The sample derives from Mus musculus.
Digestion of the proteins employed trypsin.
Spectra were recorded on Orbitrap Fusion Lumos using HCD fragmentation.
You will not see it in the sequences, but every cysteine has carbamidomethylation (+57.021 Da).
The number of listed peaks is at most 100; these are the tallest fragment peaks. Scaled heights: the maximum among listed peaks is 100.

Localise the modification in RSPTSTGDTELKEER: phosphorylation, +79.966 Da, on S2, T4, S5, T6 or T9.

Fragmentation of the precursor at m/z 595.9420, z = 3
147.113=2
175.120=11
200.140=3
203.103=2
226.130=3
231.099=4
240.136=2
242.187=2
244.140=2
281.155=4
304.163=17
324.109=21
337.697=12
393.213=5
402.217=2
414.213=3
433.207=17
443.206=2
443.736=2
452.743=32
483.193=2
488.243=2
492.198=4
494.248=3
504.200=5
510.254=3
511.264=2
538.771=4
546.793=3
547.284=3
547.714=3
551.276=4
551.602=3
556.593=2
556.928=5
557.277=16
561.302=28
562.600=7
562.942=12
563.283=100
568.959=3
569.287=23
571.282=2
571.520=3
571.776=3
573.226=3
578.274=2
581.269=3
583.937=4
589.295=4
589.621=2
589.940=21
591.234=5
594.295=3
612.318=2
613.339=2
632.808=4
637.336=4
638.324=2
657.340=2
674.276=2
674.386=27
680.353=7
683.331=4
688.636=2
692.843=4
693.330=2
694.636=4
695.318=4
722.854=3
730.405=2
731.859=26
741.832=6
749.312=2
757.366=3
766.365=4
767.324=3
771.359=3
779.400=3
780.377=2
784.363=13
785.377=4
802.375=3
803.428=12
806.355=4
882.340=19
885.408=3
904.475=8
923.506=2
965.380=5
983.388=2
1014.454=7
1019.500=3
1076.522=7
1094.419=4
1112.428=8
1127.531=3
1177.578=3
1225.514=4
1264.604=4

The modification sits at S2, so the peptide is RS[Phospho]PTSTGDTELKEER. The assignment to S2 agrees with b(2) at 324.109, y(12) 2+ at 683.331 and y(13) 2+ at 731.859, while the assignment to T4 does not. The modification must be on S2, not on S5, to fit b(2) at 324.109, y(11) 2+ at 632.808 and y(13) 2+ at 731.859. The ions b(2) at 324.109, y(10) 2+ at 589.295 and y(13) 2+ at 731.859 fit S2 and not T6.

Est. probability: 99%
Assignments: 175.120 y(1), 203.103 TE-CO internal, 226.130 b(2)-H3PO4, 231.099 TE internal, 242.187 LK internal, 281.155 y(4) 2+, 304.163 y(2), 324.109 b(2), 337.697 y(5) 2+, 393.213 y(6)-H2O 2+, 402.217 y(6) 2+, 433.207 y(3), 443.206 b(9)-H3PO4 2+, 443.736 y(7)-H2O 2+, 452.743 y(7) 2+, 483.193 b(9)-H2O 2+, 488.243 y(13) 3+, 492.198 b(9) 2+, 504.200 b(4)-H2O, 510.254 y(8) 2+, 511.264 b(5)-H3PO4, 538.771 y(9) 2+, 547.714 b(10)-H2O 2+, 561.302 y(4), 563.283 precursor-H3PO4 3+, 589.295 y(10) 2+, 589.940 precursor-H2O 3+, 591.234 b(5)-H2O, 612.318 b(6)-H3PO4, 632.808 y(11) 2+, 674.386 y(5), 683.331 y(12) 2+, 692.843 b(13)-H3PO4 2+, 722.854 y(13)-H2O 2+, 731.859 y(13) 2+, 741.832 b(13) 2+, 757.366 b(14)-H3PO4 2+, 766.365 y(14)-H3PO4 2+, 784.363 b(8)-H3PO4, 803.428 y(6), 806.355 b(14) 2+, 882.340 b(8), 885.408 b(9)-H3PO4, 904.475 y(7), 965.380 b(9)-H2O, 983.388 b(9), 1014.454 b(10)-H3PO4, 1019.500 y(8), 1076.522 y(9), 1094.419 b(10)-H2O, 1112.428 b(10), 1127.531 b(11)-H3PO4, 1177.578 y(10), 1225.514 b(11), 1264.604 y(11)